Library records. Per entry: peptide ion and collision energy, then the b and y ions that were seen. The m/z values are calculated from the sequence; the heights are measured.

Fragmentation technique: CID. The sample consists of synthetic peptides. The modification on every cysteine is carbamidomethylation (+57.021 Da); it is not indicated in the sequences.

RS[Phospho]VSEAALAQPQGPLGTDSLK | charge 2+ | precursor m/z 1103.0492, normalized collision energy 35
324.107 3 b2
347.229 13 y3
462.256 4 y4
508.275 2 y10^2+
510.207 3 b4
547.255 1 b10^2+
563.304 2 y5
595.782 3 b11^2+
620.325 16 y6
620.830 9 y12^2+
639.250 7 b5
656.349 3 y13^2+
659.811 3 b12^2+
688.322 3 b13^2+
710.287 8 b6
712.891 2 y14^2+
733.409 2 y7
736.848 2 b14^2+
748.409 5 y15^2+
781.324 14 b7
783.928 3 y16^2+
793.390 3 b15^2+
821.901 3 b16^2+
830.462 22 y8
848.449 2 y17^2+
872.425 4 b17^2+
887.483 40 y9
891.965 2 y18^2+
894.408 28 b8
941.499 5 y19^2+
965.445 44 b9
973.454 6 b19^2+
1015.542 6 y10
1024.999 3 y20^2+
1029.996 11 b20^2+
1093.504 10 b10
1112.595 100 y11
1190.557 4 b11
1240.653 19 y12
1311.690 42 y13
1318.615 16 b12
1375.637 7 b13
1424.774 24 y14
1495.812 18 y15
1566.849 21 y16
1585.773 8 b15
1642.795 2 b16
1695.891 5 y17
1743.843 1 b17
1782.923 7 y18
1858.870 15 b18
1881.992 6 y19

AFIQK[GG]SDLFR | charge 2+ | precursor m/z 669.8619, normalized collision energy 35
219.113 9 b2
322.187 16 y2
332.197 7 b3
435.271 17 y3
440.238 2 y6^2+
460.255 4 b4
504.267 21 y7^2+
550.298 11 y4
560.809 100 y8^2+
582.806 3 b9^2+
634.343 10 y9^2+
637.330 50 y5
702.393 18 b5
789.425 7 b6
879.468 36 y6
904.452 9 b7
1007.527 21 y7
1017.536 10 b8
1120.611 7 y8
1164.605 9 b9

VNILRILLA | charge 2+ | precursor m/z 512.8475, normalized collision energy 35
203.139 18 y2
214.119 10 b2
316.223 1 y3
327.203 7 b3
355.240 3 b6^2+
406.292 2 y7^2+
411.782 27 b7^2+
429.307 3 y4
440.287 4 b4
463.313 2 y8^2+
468.324 100 b8^2+
585.408 8 y5
596.388 6 b5
698.492 18 y6
709.472 12 b6
811.576 16 y7
822.556 65 b7
925.619 2 y8
935.640 2 b8

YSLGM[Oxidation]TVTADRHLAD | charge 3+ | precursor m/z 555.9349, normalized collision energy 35
205.082 2 y2
228.116 1 y4^2+
251.103 9 b2
306.167 2 y5^2+
318.166 1 y3
399.199 1 y7^2+
421.208 1 b4
449.723 4 y8^2+
455.225 2 y4
499.257 7 y9^2+
549.781 5 y10^2+
606.290 5 b11^2+
611.326 3 y5
623.298 4 y11^2+
651.809 51 y12^2+
669.291 1 b6
674.819 3 b12^2+
708.351 100 y13^2+
726.353 3 y6
731.361 6 b13^2+
751.867 48 y14^2+
766.880 5 b14^2+
768.360 5 b7
797.390 2 y7
898.438 4 y8

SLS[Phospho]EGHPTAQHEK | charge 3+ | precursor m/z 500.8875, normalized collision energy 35
201.123 10 b2
405.709 10 y7^2+
474.238 3 y8^2+
480.695 1 b9^2+
567.270 7 y10^2+
612.310 6 y5
613.253 1 b11^2+
650.770 100 y11^2+
691.245 2 b6
810.410 5 y7

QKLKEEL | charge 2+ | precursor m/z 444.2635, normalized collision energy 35
132.102 6 y1
249.674 2 b4^2+
257.161 10 b2
261.145 3 y2
314.195 6 b5^2+
316.187 1 y5^2+
370.245 69 b3
378.716 62 b6^2+
380.234 100 y6^2+
390.187 4 y3
498.340 20 b4
518.282 38 y4
627.382 12 b5
631.366 84 y5
756.425 24 b6
759.461 18 y6

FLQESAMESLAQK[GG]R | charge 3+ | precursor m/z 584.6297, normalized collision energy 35
175.119 1 y1
261.160 23 b2
308.680 3 y4^2+
365.222 1 y5^2+
389.218 7 b3
408.738 5 y6^2+
417.257 6 y2
473.259 2 y7^2+
518.261 5 b4
538.779 9 y8^2+
545.315 15 y3
574.298 7 y9^2+
605.293 1 b5
616.353 25 y4
617.814 19 y10^2+
676.330 4 b6
682.335 51 y11^2+
729.437 8 y5
746.365 100 y12^2+
789.385 2 b13^2+
802.907 10 y13^2+
807.371 2 b7
816.469 3 y6
936.413 2 b8
945.511 1 y7
1023.445 3 b9

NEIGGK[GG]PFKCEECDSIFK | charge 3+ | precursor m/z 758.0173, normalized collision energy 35
244.093 10 b2
294.181 2 y2
357.177 16 b3
414.198 1 b4
494.297 8 y4
543.291 1 b9^2+
594.239 3 y9^2+
609.324 2 y5
623.306 1 b10^2+
658.286 6 y10^2+
687.827 3 b11^2+
713.358 9 b6
731.821 4 y11^2+
769.355 5 y6
780.347 34 y12^2+
889.877 5 b14^2+
898.398 6 y7
901.416 7 y13^2+
929.927 23 y14^2+
957.479 3 b8
958.438 100 y15^2+
989.935 4 b16^2+
1014.979 53 y16^2+
1027.440 4 y8
1063.469 4 b17^2+
1079.501 2 y17^2+
1085.574 2 b9
1187.471 3 y9

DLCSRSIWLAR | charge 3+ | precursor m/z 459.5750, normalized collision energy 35
175.119 2 y1
229.118 14 b2
246.156 6 y2
273.163 13 y4^2+
316.645 2 b5^2+
329.705 4 y5^2+
359.240 14 y3
360.161 5 b6^2+
373.221 1 y6^2+
389.149 19 b3
416.703 30 b7^2+
451.272 15 y7^2+
476.181 1 b4
494.788 24 y8^2+
509.742 8 b8^2+
545.319 54 y4
566.284 8 b9^2+
574.803 100 y9^2+
631.345 3 y10^2+
632.282 4 b5
658.404 3 y5
719.314 6 b6
745.436 2 y6
832.398 7 b7